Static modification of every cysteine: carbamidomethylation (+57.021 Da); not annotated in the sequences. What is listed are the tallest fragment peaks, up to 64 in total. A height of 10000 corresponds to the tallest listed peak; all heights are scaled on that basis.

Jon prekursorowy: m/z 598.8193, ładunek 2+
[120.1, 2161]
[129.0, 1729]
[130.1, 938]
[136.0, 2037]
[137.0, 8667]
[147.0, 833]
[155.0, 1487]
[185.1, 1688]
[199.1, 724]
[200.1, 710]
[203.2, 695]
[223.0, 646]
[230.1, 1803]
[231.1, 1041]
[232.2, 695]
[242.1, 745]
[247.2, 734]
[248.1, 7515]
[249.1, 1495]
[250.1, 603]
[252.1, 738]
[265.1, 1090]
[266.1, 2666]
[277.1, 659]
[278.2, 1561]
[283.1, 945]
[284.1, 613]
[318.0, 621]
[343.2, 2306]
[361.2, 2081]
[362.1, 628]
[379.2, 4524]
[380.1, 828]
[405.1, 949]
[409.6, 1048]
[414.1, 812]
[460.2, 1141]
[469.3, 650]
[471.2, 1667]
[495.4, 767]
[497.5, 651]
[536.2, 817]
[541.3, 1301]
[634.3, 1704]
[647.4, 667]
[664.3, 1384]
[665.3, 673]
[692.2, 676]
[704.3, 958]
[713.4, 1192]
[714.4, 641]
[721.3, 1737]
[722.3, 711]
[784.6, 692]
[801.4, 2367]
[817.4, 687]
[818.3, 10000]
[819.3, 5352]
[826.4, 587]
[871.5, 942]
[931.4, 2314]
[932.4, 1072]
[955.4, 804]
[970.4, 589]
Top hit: EK(+8.01)LPSYGMQK(+8.01)
Posterior probability: 99%
Mods: a heavy SILAC label on K2 and a heavy SILAC label on K10 | Bonds covered: 8 of 9 | From protein: ATP-dependent DNA/RNA helicase DHX36 (DHX36, Q9H2U1) | Protein's organism: Homo sapiens | Measured neutral mass: 1195.624 Da | Order taken from the database: E1-K2
Peak assignments: imm Y (136.0), y1-18 (137.0), y1 (155.0), b2-18 (248.1), y2-18 (265.1), b2 (266.1), y2 (283.1), b3-18 (361.2), b3 (379.2), b3 M+1 (380.1), y7^2 (409.6), y3 (414.1), y4 (471.2), y5 (634.3), y6 (721.3), y6 M+1 (722.3), y7 (818.3), y7 M+1 (819.3), y8 (931.4), y8 M+1 (932.4)

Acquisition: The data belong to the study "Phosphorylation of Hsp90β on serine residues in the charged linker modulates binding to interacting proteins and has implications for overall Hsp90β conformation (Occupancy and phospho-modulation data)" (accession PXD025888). The sample is from Homo sapiens. Note that the instrument was Orbitrap Fusion. MS2 resolution: low (0.5 m/z tolerance).